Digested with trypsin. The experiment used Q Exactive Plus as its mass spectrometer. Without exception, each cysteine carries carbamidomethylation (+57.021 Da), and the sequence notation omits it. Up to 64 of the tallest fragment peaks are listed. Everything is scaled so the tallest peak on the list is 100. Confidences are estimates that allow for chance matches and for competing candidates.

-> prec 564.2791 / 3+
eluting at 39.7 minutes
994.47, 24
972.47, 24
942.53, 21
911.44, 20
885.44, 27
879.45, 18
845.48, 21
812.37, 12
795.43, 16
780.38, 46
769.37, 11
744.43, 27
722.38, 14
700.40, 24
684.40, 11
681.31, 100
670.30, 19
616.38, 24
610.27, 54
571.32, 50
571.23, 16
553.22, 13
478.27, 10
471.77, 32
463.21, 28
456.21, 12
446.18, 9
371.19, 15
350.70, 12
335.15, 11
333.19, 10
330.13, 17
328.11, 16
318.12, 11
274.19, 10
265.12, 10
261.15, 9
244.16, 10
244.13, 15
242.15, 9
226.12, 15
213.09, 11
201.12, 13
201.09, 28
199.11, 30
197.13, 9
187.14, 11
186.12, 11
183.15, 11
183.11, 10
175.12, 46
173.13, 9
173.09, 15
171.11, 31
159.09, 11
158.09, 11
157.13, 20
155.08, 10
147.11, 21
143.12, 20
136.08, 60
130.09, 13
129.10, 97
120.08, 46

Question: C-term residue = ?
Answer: The residue is arginine (R).

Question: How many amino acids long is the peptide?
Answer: 15 amino acid residues.

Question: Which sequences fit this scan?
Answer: AGLPDDKDVVAFQCR
Reliability: confident

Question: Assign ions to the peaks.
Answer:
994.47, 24 [y8]
972.47, 24 [?]
942.53, 21 [?]
911.44, 20 [b9]
885.44, 27 [?]
879.45, 18 [y7]
845.48, 21 [?]
812.37, 12 [b8]
795.43, 16 [?]
780.38, 46 [y6]
769.37, 11 [?]
744.43, 27 [?]
722.38, 14 [?]
700.40, 24 [?]
684.40, 11 [?]
681.31, 100 [y5]
670.30, 19 [internal PDDKDV]
616.38, 24 [?]
610.27, 54 [y4]
571.32, 50 [?]
571.23, 16 [internal PDDKD]
553.22, 13 [?]
478.27, 10 [?]
471.77, 32 [?]
463.21, 28 [y3]
456.21, 12 [internal PDDK]
446.18, 9 [y3-NH3]
371.19, 15 [?]
350.70, 12 [?]
335.15, 11 [y2]
333.19, 10 [?]
330.13, 17 [?]
328.11, 16 [internal PDD]
318.12, 11 [y2-NH3]
274.19, 10 [?]
265.12, 10 [?]
261.15, 9 [?]
244.16, 10 [?]
244.13, 15 [?]
242.15, 9 [b3]
226.12, 15 [?]
213.09, 11 [?]
201.12, 13 [?]
201.09, 28 [?]
199.11, 30 [?]
197.13, 9 [?]
187.14, 11 [?]
186.12, 11 [?]
183.15, 11 [?]
183.11, 10 [?]
175.12, 46 [y1]
173.13, 9 [?]
173.09, 15 [?]
171.11, 31 [?]
159.09, 11 [?]
158.09, 11 [y1-NH3]
157.13, 20 [?]
155.08, 10 [?]
147.11, 21 [?]
143.12, 20 [?]
136.08, 60 [?]
130.09, 13 [?]
129.10, 97 [?]
120.08, 46 [imm F]

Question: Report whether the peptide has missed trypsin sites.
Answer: The missed-cleavage count is 1, with no cut after K7.

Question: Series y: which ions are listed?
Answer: y1, y2, y3, y4, y5, y6, y7 and y8.